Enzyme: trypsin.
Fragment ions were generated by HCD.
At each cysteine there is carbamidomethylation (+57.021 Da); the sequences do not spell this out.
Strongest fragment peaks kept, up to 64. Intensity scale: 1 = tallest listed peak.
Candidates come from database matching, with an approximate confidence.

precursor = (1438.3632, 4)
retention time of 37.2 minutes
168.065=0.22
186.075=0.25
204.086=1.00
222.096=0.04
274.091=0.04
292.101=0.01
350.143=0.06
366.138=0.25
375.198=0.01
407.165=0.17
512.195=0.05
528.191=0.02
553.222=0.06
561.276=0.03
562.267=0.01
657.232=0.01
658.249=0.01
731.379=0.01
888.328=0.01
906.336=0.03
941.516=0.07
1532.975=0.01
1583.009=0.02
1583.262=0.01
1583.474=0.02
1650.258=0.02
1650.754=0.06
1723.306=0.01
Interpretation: unknown
Measured neutral mass: 5749.424 Da